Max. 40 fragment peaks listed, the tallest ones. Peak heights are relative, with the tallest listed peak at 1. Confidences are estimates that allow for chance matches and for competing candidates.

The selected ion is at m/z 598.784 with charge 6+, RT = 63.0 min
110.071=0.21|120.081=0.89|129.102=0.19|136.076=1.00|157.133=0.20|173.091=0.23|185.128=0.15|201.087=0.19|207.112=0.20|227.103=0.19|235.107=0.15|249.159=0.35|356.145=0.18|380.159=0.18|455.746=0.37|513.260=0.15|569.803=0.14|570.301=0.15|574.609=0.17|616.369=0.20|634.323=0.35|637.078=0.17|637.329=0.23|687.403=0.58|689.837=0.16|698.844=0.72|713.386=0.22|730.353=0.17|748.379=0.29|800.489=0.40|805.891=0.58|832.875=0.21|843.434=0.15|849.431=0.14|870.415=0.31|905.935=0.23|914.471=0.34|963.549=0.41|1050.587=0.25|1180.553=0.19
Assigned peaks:
| m/z | ion |
|---|---|
| 698.844 | y11^2 |
| 805.891 | y13^2 |
| 455.746 | y7^2 |
| 634.323 | y10^2 |
| 870.415 | y14^2 |
| 748.379 | y12^2 |
| 905.935 | y15^2 |
| 173.091 | a2 |
| 832.875 | b15^2 |
| 110.071 | immonium H |
| 201.087 | b2 |
| 1180.553 | b11 |
| 356.145 | internal PEE |
| 689.837 | y11-H2O^2 |
| 513.260 | y8^2 |
| 570.301 | y9^2 13C |
| 569.803 | y9^2 |
Candidates:
* EAGHGTQKEEIPEEELAEDVEEIDHAERELR - 90%
Elemental formula: C149H235N43O60 | Share of listed intensity explained: 40% | Neutral mass: 3586.660 Da

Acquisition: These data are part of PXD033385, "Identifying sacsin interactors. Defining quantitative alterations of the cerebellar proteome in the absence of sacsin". Species listed for the study: Homo sapiens and Mus musculus. Sample conditions: strain: C57BL/6; material: cerebellum; genotype: Sacs knockout; extract: whole tissue lysate (8 M urea); method: Orbitrap Exploris 480. The protease used was trypsin. Which fragmentation method? HCD.